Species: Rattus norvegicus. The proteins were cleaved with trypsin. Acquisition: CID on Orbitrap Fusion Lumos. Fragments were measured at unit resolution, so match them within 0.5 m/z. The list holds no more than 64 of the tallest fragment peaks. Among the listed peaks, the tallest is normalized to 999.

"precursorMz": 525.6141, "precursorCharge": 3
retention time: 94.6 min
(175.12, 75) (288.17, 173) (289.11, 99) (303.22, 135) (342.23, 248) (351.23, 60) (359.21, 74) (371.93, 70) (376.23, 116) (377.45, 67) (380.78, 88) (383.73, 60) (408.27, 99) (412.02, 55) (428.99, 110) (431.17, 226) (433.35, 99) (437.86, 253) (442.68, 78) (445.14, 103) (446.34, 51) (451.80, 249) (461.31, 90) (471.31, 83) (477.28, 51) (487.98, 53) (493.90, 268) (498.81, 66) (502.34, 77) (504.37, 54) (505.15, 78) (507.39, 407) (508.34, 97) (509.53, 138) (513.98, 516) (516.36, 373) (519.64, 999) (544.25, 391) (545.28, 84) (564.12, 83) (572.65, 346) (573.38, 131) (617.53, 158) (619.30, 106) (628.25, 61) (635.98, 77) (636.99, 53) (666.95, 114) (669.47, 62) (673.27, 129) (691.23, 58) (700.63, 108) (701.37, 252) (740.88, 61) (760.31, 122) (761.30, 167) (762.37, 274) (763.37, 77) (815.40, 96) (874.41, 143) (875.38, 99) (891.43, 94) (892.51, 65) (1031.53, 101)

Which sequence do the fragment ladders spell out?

Charge 3+ and m/z 525.6141 put the neutral mass of the precursor at 1573.820 Da.

Series: y; read from: C-terminus; start: water plus a proton (19.018):
y1 175.12: +156.10 = R
y2 303.22: +128.10 = Q
y3 431.17: +127.95 = Q
y4 544.25: +113.08 = L/I
y5 673.27: +129.02 = E
y6 760.31: +87.04 = S
y7 874.41: +114.10 = N
Gap between the last y ion and the whole peptide (MH+): 700.42 = possibly K(+229.16) + N, after taking off the terminal +229.16

b series (read from the N-terminus; start 1.007, a proton):
b2 471.31: +470.30 = possibly L/I + Q, after taking off the terminal +229.16
b4 701.37: +230.06 = possibly D + D, or E + T, or M + V
b5 815.40: +114.03 = N
b7 1031.53: +216.13 = possibly D + T, or E + S

Combined: [470.30][230.06]NSELQQR. These steps give only the mass of each gap. Read L as L or I.

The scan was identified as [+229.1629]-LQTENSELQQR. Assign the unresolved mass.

Gap 470.30 -> [+229.1629]-LQ (470.306)
Gap 230.06 -> TE (230.090)
Calculated mass 1573.826 Da; observed 1573.820 Da.

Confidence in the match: 99%
Ions assigned: 175.12 [y1 +R], 303.22 [y2 +Q], 431.17 [y3 +Q], 544.25 [y4 +L], 673.27 [y5 +E], 760.31 [y6 +S], 380.78 [y6^2+], 874.41 [y7 +N], 437.86 [y7^2+], 502.34 [y8^2+ +E], 471.31 [b2 +[+229.1629]-LQ], 701.37 [b4 +TE], 815.40 [b5 +N], 408.27 [b5^2+], 451.80 [b6^2+ +S], 1031.53 [b7 +E], 516.36 [b7^2+], 572.65 [b8^2+ +L], 442.68 [b6-18^2+], 507.39 [b7-18^2+], 519.64 [prec-18^3+], 545.28 [y4 isotope], 875.38 [y7 isotope]